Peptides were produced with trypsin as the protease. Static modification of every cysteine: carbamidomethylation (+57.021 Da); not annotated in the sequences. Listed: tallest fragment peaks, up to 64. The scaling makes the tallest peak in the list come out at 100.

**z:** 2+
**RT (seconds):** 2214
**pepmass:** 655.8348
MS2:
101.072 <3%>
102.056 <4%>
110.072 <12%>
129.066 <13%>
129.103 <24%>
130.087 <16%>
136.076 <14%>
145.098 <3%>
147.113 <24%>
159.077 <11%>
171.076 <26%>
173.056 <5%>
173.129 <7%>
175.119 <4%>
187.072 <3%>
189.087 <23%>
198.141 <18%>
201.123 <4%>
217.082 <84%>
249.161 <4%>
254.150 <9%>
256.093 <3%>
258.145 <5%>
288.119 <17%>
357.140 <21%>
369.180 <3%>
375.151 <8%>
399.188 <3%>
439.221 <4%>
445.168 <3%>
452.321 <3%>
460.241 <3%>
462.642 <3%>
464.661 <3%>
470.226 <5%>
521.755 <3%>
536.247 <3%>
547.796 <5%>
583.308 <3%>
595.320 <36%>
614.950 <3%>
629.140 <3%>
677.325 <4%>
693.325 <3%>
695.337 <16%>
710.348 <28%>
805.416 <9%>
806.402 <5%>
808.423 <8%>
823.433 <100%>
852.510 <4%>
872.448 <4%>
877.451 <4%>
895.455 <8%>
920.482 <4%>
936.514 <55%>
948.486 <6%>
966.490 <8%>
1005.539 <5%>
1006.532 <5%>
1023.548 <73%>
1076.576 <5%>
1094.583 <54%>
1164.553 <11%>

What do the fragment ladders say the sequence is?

At charge 2+, a precursor m/z of 655.8348 gives a neutral mass of 1309.655 Da.

y ions: C-terminus first, starting mass water plus a proton (19.018):
y1 147.113: +128.095 = K
y3 439.221: +292.108 = a gap (could be E + Y, in either order)
y4 595.320: +156.099 = R
y5 710.348: +115.028 = D
y6 823.433: +113.085 = L/I
y7 936.514: +113.081 = L/I
y8 1023.548: +87.034 = S
y9 1094.583: +71.035 = A
Between the last y ion and the whole peptide (MH+): 216.08 = a gap (could be D + T, or E + S, in either order)

b ladder (N-terminus first), start = proton (1.007):
b2 217.082: +216.075 = a gap (could be D + T, or E + S, in either order)
b3 288.119: +71.037 = A
b4 375.151: +87.032 = S
b 872.448: +497.297 = a stretch that the mass alone does not identify
b 1164.553: +292.105 = a gap (could be E + Y, in either order)
From the last b ion to the whole peptide (MH+ - H2O): 128.10 = K

What the steps support is (216.075 Da)ASLLDR(292.105 Da)K; they leave the rest open. Read L as L or I.

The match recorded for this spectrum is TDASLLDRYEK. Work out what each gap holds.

The gap of 216.075 is TD, calculated 216.075.
The gap of 292.105 is YE, calculated 292.106.
Its calculated mass is 1309.651 Da, and the precursor gives 1309.655.

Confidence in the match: firm, 99%
Identified fragments: y1 at 147.113, y3 at 439.221, y4 at 595.320, y5 at 710.348, y6 at 823.433, y7 at 936.514, y8 at 1023.548, y9 at 1094.583, y9++ at 547.796, b2 at 217.082, b3 at 288.119, b4 at 375.151, b8 at 872.448, b10 at 1164.553, y1-H2O at 129.103, y1-NH3 at 130.087, y2-H2O at 258.145, y5-NH3 at 693.325, y6-H2O at 805.416, y6-NH3 at 806.402, y8-H2O at 1005.539, y9-H2O at 1076.576, b4-H2O at 357.140, b5-H2O at 470.226, b6-H2O at 583.308, a2 at 189.087, internal AS at 159.077, internal SL-CO at 173.129, internal DA at 187.072, internal SL at 201.123, imm E at 102.056, imm Y at 136.076